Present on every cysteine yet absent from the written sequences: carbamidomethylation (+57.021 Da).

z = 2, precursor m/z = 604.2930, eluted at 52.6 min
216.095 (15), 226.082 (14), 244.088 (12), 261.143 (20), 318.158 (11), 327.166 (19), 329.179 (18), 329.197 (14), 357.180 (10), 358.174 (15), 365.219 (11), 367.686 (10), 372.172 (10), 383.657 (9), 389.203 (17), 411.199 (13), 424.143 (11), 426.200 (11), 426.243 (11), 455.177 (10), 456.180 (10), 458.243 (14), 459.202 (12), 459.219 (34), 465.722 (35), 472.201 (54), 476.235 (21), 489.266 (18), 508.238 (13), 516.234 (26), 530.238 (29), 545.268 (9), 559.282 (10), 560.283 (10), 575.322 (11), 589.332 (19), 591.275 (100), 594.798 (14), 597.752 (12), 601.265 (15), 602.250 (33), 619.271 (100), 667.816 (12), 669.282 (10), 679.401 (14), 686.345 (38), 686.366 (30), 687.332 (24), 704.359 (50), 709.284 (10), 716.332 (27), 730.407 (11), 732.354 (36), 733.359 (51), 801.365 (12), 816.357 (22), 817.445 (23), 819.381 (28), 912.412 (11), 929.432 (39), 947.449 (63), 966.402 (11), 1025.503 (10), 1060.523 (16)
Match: DQLDFLSQIE
Assignment confidence: 99%
Modified residues: none; Theoretical neutral mass: 1206.5768 Da; Error: -4.5 ppm; Bond coverage: 7 of 9; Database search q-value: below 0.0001; Protein match: Membrane-bound lytic murein transglycosylase B (CCNA_03431, A0A0H3CBK3); Protein positions: 128-137; Taxon: Caulobacter vibrioides; Neutral mass: 1206.571 Da; Residues whose order the peaks leave open: D1-L3
Assignments:
216.095 15 a2
226.082 14 b2-H2O
244.088 12 unassigned
261.143 20 y2
318.158 11 unassigned
327.166 19 unassigned
329.179 18 a3
329.197 14 unassigned
357.180 10 b3
358.174 15 unassigned
365.219 11 unassigned
367.686 10 unassigned
372.172 10 y3-NH3
383.657 9 unassigned
389.203 17 y3
411.199 13 unassigned
424.143 11 unassigned
426.200 11 unassigned
426.243 11 unassigned
455.177 10 b4-NH3
456.180 10 unassigned
458.243 14 unassigned
459.202 12 y4-NH3
459.219 34 unassigned
465.722 35 unassigned
472.201 54 b4
476.235 21 y4
489.266 18 internal LDFL
508.238 13 unassigned
516.234 26 unassigned
530.238 29 unassigned
545.268 9 unassigned
559.282 10 unassigned
560.283 10 unassigned
575.322 11 unassigned
589.332 19 unassigned
591.275 100 a5
594.798 14 unassigned
597.752 12 unassigned
601.265 15 b5-H2O
602.250 33 b5-NH3
619.271 100 b5
667.816 12 unassigned
669.282 10 unassigned
679.401 14 unassigned
686.345 38 unassigned
686.366 30 unassigned
687.332 24 unassigned
704.359 50 a6
709.284 10 unassigned
716.332 27 unassigned
730.407 11 unassigned
732.354 36 b6
733.359 51 unassigned
801.365 12 b7-H2O
816.357 22 unassigned
817.445 23 unassigned
819.381 28 b7
912.412 11 unassigned
929.432 39 b8-H2O
947.449 63 b8
966.402 11 unassigned
1025.503 10 unassigned
1060.523 16 b9

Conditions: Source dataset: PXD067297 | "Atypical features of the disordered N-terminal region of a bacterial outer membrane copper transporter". This sample is of Caulobacter vibrioides NA1000 origin. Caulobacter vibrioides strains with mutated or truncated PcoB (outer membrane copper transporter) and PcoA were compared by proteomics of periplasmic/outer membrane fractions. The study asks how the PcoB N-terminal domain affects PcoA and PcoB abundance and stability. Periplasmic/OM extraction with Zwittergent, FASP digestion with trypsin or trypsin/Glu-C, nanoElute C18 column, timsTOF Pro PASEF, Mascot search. Recorded for this sample: strain: NA1000; medium: PYE. The protein sample was treated with trypsin for digestion. Tandem mass spectra were obtained on timsTOF Pro.